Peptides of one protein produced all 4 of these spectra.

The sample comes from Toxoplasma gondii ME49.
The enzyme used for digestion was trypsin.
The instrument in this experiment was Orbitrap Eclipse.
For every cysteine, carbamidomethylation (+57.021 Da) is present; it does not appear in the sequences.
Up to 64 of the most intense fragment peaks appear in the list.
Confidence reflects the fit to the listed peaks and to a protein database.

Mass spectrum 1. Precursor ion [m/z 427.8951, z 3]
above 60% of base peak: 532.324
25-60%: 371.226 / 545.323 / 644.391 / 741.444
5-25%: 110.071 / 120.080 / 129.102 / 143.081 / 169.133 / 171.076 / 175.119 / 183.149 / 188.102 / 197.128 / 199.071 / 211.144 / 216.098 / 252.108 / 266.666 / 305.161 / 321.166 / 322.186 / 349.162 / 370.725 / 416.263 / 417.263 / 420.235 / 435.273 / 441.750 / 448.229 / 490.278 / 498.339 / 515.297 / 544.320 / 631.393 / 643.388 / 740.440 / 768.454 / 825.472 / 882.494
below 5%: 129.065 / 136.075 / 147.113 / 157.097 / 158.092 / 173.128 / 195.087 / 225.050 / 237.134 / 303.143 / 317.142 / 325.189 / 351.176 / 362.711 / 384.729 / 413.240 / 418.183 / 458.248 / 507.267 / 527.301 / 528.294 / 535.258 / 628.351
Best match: NTSPGGHVPIFR (99%)
Fragment assignments: imm H at 110.071, imm F at 120.080, y1-NH3 at 158.092, int VP-CO at 169.133, y1 at 175.119, int PI-CO at 183.149, a2 at 188.102, int GH at 195.087, int VP at 197.128, b2-NH3 at 199.071, int PI at 211.144, b2 at 216.098, int HV at 237.134, int GGH at 252.108, y4++ at 266.666, y2-NH3 at 305.161, b7-H2O++ at 317.142, y2 at 322.186, int PGGH at 349.162, int GGHV at 351.176, y6++ at 384.729, y7++ at 413.240, y3-H2O at 417.263, y3 at 435.273, y8++ at 441.750, int PGGHV at 448.229, y9++ at 490.278, y4-NH3 at 515.297, y4 at 532.324, y5 at 631.393, y6 at 768.454, y7 at 825.472, y8 at 882.494

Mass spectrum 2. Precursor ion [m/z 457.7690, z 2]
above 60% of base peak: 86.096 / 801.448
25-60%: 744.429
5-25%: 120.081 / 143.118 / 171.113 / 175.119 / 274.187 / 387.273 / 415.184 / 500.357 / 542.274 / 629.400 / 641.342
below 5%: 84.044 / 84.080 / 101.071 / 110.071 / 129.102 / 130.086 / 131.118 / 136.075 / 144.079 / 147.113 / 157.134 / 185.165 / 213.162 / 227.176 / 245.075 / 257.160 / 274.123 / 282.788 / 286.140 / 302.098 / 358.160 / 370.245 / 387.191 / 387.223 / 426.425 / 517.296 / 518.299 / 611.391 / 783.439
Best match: IGDEILVR (99%)
Fragment assignments: imm E-H2O at 84.044, imm L/I at 86.096, a2 at 143.118, b2 at 171.113, y1 at 175.119, int LV-CO at 185.165, int LV at 213.162, int IL at 227.176, int DE at 245.075, y2-NH3 at 257.160, y2 at 274.187, b3 at 286.140, int GDE at 302.098, int DEI at 358.160, y3-NH3 at 370.245, a4 at 387.191, y3 at 387.273, b4 at 415.184, y4 at 500.357, y5-H2O at 611.391, y5 at 629.400, y6 at 744.429, y7-H2O at 783.439, y7 at 801.448

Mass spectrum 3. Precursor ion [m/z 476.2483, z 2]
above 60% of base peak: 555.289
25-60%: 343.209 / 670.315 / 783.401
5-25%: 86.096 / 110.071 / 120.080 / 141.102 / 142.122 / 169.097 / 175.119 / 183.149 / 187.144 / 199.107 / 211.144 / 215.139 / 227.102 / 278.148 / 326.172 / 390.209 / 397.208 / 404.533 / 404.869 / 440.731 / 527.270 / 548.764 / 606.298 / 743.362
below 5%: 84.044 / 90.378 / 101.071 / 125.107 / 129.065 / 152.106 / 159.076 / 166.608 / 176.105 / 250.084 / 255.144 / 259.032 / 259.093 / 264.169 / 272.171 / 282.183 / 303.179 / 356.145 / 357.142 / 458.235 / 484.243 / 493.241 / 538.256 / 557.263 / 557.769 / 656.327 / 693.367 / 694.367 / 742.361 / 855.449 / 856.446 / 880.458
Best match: APLDPDAPR (99%)
Fragment assignments: imm L/I at 86.096, a2 at 141.102, b2 at 169.097, y1 at 175.119, int PL-CO at 183.149, int PL at 211.144, y2-NH3 at 255.144, b3-H2O at 264.169, y2 at 272.171, y5++ at 278.148, b3 at 282.183, int PLD at 326.172, y3 at 343.209, b4 at 397.208, y8++ at 440.731, y4 at 458.235, y5-NH3 at 538.256, y5 at 555.289, y6 at 670.315, y7 at 783.401, y8 at 880.458

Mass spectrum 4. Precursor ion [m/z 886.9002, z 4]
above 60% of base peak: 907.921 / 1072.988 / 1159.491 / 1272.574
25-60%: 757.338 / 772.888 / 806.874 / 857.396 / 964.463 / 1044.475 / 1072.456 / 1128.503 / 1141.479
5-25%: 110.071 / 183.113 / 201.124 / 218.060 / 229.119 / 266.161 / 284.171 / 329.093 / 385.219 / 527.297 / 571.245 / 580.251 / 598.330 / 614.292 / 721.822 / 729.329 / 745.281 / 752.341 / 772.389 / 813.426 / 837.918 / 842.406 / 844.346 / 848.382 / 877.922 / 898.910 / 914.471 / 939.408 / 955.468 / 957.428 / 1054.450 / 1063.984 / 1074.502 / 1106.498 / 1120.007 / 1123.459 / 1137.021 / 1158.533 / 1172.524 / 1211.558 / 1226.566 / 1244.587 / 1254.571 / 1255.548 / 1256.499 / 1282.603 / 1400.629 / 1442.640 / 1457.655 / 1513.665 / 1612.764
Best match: EVVNRDEDDSLQGCLTTVACAHCSGSGVAATHK (99%)
Fragment assignments: imm H at 110.071, a2 at 201.124, int GC at 218.060, b2 at 229.119, y2-H2O at 266.161, y2 at 284.171, y3 at 385.219, y5 at 527.297, b10-H2O++ at 571.245, b10++ at 580.251, b5 at 598.330, y14++ at 721.822, b13++ at 729.329, y15++ at 757.338, y16++ at 806.874, b7 at 842.406, y17-H2O++ at 848.382, y17++ at 857.396, y18-H2O++ at 898.910, y18++ at 907.921, y10 at 914.471, b8-H2O at 939.408, y19-H2O++ at 955.468, b8 at 957.428, y19++ at 964.463, y20++ at 1044.475, b9-H2O at 1054.450, y21-H2O++ at 1063.984, b9 at 1072.456, y21++ at 1072.988, y11 at 1074.502, y22-NH3++ at 1128.503, y22++ at 1137.021, b10-H2O at 1141.479, b21-H2O++ at 1158.533, b10 at 1159.491, y12 at 1211.558, a11 at 1244.587, b11-H2O at 1254.571, b11-NH3 at 1255.548, b11 at 1272.574, y13 at 1282.603, b12 at 1400.629, y14 at 1442.640, b13 at 1457.655, y15 at 1513.665

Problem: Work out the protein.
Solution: Transmembrane protein (TGME49_225330, S8G5S4).

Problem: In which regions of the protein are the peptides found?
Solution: APLDPDAPR (331-339), EVVNRDEDDSLQGCLTTVACAHCSGSGVAATHK (356-388), IGDEILVR (417-424), NTSPGGHVPIFR (451-462).

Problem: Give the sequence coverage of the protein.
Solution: 62/699 residues (9%).